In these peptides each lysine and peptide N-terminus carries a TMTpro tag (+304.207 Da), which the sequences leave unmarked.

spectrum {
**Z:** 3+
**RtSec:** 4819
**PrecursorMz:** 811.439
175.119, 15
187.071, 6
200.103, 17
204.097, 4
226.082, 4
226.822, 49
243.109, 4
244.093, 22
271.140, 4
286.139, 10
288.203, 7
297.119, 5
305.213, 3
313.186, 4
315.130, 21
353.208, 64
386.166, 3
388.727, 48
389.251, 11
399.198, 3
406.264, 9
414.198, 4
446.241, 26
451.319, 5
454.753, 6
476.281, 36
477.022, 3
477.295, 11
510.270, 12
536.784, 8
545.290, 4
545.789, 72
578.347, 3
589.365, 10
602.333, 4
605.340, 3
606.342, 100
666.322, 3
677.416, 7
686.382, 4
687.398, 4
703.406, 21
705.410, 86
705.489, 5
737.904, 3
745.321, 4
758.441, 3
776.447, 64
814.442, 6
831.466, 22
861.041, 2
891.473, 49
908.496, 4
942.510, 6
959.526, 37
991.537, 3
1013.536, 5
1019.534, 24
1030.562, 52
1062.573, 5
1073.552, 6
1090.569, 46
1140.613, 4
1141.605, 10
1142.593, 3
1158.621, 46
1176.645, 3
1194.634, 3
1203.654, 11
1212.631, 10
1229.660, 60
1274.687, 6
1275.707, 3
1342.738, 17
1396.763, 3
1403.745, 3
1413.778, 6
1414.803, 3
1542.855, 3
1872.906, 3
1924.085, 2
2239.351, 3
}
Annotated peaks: y1 +R (175.12), y2 +L (288.20), y3 +T (389.25), y4 +S (476.28), y5 +I (589.37), y6 +N (703.41), y7 +Q (831.47), y8 +Q (959.53), y9 +A (1030.56), y10 +Q (1158.62), y11 +A (1229.66), y12 +I (1342.74), y13 +A (1413.78), b1 +T (406.26), b2 +A (477.30), b3 +E (606.34), b4 +V (705.41), b5 +A (776.45), b6 +D (891.47), b7 +Q (1019.53), b8 +A (1090.57), b9 +I (1203.65), b10 +A (1274.69), y6-NH3 (686.38), y7-NH3 (814.44), y9-NH3 (1013.54), y10-H2O (1140.61), y10-NH3 (1141.61), y11-NH3 (1212.63), y13-NH3 (1396.76), b4-H2O (687.40), b5-H2O (758.44), b8-NH3 (1073.55), a3 (578.35), a4 (677.42), a7 (991.54), a8 (1062.57), internal AD (187.07), internal QA (200.10), internal QN (243.11), internal DQ (244.09), internal AQA (271.14), internal VAD (286.14), internal QAI (313.19), internal ADQ (315.13), internal ADQA (386.17), internal AQAQ (399.20), internal VADQ (414.20), intact tag (305.21)
Ranked matches:
1. TAEVADQAIAQAQQNISTLR (99%)
Modifications: only the fixed ones | From protein: Uncharacterized protein (Bd1789, Q6MM55) | Location: 26-45 | Taxon: Bdellovibrio bacteriovorus | Neutral mass: 2431.295 Da | Order not shown by the fragments: none

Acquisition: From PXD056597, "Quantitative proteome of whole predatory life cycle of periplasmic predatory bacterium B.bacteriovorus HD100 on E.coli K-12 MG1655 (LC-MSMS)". Source organism: Bdellovibrio bacteriovorus HD100. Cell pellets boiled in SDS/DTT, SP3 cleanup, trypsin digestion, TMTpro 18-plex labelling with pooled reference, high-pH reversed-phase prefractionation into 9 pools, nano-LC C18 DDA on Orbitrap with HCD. Experimental condition: strain: HD100 and K-12 MG1655; material: cell pellet; genotype: wild type; medium: Ca/HEPES buffer. The enzyme used for digestion was trypsin. The instrument in this experiment was Orbitrap Fusion Lumos.